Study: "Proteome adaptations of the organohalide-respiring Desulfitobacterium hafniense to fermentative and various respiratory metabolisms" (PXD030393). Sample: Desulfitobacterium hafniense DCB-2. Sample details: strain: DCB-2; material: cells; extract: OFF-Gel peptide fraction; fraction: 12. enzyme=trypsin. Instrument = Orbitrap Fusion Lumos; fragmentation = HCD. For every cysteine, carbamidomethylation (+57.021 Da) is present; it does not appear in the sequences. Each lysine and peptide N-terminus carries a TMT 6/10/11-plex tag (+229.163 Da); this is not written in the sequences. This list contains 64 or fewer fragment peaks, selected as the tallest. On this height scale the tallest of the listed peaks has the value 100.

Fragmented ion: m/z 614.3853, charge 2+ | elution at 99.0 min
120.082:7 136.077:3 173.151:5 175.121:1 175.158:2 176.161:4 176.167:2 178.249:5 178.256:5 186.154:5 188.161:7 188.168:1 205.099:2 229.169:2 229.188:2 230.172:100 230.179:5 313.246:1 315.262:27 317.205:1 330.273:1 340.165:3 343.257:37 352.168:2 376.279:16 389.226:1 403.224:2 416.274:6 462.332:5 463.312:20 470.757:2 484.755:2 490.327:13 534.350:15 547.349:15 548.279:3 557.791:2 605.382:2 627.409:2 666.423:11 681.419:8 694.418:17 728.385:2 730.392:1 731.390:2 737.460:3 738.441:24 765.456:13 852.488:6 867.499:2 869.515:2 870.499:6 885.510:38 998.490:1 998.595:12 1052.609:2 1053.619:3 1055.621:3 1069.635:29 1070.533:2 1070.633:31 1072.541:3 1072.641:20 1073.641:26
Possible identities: {"LFGFASK": "99%"}
Mods: only the fixed ones
Elemental formula: C54[13C]8H96N10[15N]2O13
Mass error: +10.7 ppm
Share of listed intensity explained: 63%
From protein: Polyamine aminopropyltransferase (speE, B8FZG7)
Residues: 231-237
Order taken from the database: none
Annotation: 376.279 = y1, 463.312 = y2, 534.350 = y3, 681.419 = y4, 738.441 = y5, 885.510 = y6, 343.257 = b1, 490.327 = b2, 547.349 = b3, 694.418 = b4, 765.456 = b5, 852.488 = b6, 867.499 = y6-H2O, 315.262 = a1, 462.332 = a2, 666.423 = a4, 737.460 = a5, 605.382 = parent-H2O++, 205.099 = int(FG), 352.168 = int(FGF), 120.082 = imm. F, 230.172 = intact tag